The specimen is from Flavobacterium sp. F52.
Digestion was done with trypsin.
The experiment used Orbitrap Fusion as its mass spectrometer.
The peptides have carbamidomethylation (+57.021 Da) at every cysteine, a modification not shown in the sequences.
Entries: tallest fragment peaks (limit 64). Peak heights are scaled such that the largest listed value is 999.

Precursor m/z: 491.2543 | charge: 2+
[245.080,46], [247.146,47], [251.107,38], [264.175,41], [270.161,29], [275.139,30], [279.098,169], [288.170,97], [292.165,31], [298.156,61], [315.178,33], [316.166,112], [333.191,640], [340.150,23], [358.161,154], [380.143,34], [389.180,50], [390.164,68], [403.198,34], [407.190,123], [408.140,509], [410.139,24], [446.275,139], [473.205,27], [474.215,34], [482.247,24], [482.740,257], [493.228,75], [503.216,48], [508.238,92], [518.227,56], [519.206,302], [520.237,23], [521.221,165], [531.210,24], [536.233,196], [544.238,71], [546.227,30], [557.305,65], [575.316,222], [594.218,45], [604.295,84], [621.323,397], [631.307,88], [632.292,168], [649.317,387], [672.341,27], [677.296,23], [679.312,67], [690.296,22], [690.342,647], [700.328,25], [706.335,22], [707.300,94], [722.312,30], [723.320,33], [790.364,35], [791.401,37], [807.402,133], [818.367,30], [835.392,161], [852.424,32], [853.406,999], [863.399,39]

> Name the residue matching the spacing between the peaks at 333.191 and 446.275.
Subtraction gives 113.084, which matches the residue mass of leucine or isoleucine (L/I) (113.084).

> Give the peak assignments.
275.139 [b2-NH3], 279.098 [internal-YD], 292.165 [b2], 315.178 [y2-H2O], 316.166 [y2-NH3], 333.191 [y2], 340.150 [internal-DEI-H2O], 358.161 [internal-DEI], 389.180 [b3-H2O], 390.164 [b3-NH3], 407.190 [b3], 408.140 [internal-YDE], 446.275 [y3], 482.247 [parent-H2O++], 482.740 [parent-NH3++], 508.238 [a4], 518.227 [b4-H2O], 519.206 [b4-NH3], 521.221 [internal-YDEI], 536.233 [b4], 544.238 [internal-DEIW], 557.305 [y4-H2O], 575.316 [y4], 621.323 [a5], 631.307 [b5-H2O], 632.292 [b5-NH3], 649.317 [b5], 690.342 [y5], 807.402 [a6], 818.367 [b6-NH3], 835.392 [b6], 853.406 [y6]

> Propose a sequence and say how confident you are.
KYDEIWK
Certainty: very high, 99%
Close rivals: none

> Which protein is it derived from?
Nickel uptake substrate-specific transmembrane region (BB050_00357, A0AAC9GGQ5, Flavobacterium anhuiense), residues 226 to 232 (other genes whose proteins hold it: 1).

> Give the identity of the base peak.
The identity of the m/z 853.406 peak is y6: the last 6 residues (YDEIWK), charge 1+.

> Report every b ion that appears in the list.
b2, b3, b4, b5 and b6.

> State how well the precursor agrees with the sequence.
Expected m/z 491.2556; deviation -2.7 ppm.